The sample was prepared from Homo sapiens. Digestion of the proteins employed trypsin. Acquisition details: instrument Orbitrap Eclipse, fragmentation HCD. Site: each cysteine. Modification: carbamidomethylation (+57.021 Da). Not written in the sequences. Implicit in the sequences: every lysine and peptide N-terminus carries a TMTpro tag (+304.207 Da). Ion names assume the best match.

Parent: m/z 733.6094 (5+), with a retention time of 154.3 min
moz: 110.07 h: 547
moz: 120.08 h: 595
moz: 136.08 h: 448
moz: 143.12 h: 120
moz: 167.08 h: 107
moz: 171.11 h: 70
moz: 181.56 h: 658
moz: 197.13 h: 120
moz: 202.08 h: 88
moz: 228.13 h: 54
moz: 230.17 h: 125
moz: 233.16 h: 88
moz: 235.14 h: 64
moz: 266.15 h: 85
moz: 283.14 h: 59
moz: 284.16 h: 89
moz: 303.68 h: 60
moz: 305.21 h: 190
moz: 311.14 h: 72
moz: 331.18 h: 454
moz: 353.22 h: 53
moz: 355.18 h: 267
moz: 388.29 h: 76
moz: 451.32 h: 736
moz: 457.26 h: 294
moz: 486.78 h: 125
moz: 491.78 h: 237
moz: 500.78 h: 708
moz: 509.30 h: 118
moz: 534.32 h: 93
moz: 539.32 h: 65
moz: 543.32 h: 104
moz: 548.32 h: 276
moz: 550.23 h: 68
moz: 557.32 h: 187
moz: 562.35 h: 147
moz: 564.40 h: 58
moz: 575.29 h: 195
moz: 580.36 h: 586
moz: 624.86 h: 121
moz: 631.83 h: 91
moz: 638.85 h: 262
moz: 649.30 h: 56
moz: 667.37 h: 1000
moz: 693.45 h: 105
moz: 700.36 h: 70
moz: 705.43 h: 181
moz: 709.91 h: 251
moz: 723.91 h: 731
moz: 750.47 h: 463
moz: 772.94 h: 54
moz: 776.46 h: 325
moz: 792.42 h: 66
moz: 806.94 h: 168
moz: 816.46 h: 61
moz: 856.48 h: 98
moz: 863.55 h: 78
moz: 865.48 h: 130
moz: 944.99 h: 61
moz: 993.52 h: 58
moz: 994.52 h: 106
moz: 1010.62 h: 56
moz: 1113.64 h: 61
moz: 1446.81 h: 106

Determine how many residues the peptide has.
Number of residues: 28.

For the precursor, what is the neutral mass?
Subtract 1.00728 from the m/z and multiply the result by 5: 3663.011 Da.

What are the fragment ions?
* 451.32 = y1
* 580.36 = y2
* 693.45 = y3
* 750.47 = y4
* 863.55 = y5
* 1010.62 = y6
* 509.30 = b2
* 705.43 = b4
* 776.46 = b5
* 457.26 = b6^2+
* 500.78 = b7^2+
* 1113.64 = b8
* 557.32 = b8^2+
* 638.85 = b9^2+
* 667.37 = b10^2+
* 1446.81 = b11
* 723.91 = b11^2+
* 865.48 = b14^2+
* 562.35 = y2-18
* 491.78 = b7-18^2+
* 548.32 = b8-18^2+
* 806.94 = b13-18^2+
* 856.48 = b14-18^2+
* 143.12 = internal-VA-28
* 171.11 = internal-VA
* 197.13 = internal-PV
* 202.08 = internal-NS
* 228.13 = internal-IN
* 266.15 = internal-PSV-18
* 283.14 = internal-YF-28
* 284.16 = internal-PSV
* 311.14 = internal-YF
* 110.07 = imm(H)
* 120.08 = imm(F)
* 136.08 = imm(Y)
* 305.21 = cleaved tag

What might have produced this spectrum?
- GFPVAHSIYGIPSVINSANYVYFLGLEK: 99%

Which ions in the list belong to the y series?
y1, y2, y3, y4, y5 and y6.

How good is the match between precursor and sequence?
Theoretical m/z = 733.6072, thus error = +3.0 ppm.

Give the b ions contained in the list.
b2, b4, b5, b6, b7, b8, b9, b10, b11 and b14.

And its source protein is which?
Geranylgeranyl pyrophosphate synthase (GGPS1, O95749), residues 75 to 102.